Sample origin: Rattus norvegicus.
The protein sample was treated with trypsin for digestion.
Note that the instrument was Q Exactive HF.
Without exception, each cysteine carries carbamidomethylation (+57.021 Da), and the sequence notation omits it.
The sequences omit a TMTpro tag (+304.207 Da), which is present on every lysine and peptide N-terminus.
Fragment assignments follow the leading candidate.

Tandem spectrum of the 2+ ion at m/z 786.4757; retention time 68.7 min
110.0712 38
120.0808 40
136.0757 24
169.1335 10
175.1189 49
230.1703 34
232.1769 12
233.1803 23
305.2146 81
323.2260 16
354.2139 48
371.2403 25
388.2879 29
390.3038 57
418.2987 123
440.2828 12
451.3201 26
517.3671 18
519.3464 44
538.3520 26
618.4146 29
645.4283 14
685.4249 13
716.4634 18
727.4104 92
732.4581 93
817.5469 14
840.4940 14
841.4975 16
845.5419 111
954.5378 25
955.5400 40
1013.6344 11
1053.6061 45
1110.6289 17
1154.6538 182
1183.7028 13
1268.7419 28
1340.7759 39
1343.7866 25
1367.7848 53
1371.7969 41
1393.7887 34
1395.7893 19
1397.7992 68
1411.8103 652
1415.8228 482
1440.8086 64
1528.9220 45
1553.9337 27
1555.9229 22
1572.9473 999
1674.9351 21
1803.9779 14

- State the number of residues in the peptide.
  The peptide has 12 residues.

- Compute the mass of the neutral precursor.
  The calculation (m/z − 1.00728) × 2 returns 1570.937 Da.

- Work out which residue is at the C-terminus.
  Arginine (R)

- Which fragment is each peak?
  175.12 -> y1 +R, 371.24 -> y3 +PV, 727.41 -> y7, 840.49 -> y8 +L, 954.54 -> y9 +N, 1053.61 -> y10 +V, 1154.65 -> y11 +T, 418.30 -> b1 +I, 519.35 -> b2 +T, 618.41 -> b3 +V, 732.46 -> b4 +N, 845.54 -> b5 +L, 1013.63 -> b7 +PA, 354.21 -> y3-17, 1183.70 -> b9-18, 390.30 -> a1, 817.55 -> a5, 305.21 -> tag ion

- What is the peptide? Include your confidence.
  * ITVNLPASTPVR [0.99]

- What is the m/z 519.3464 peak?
  m/z 519.3464: b2, the first 2 residues (IT), charge 1+.

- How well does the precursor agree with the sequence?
  Computed m/z 786.4756, giving +0.1 ppm error.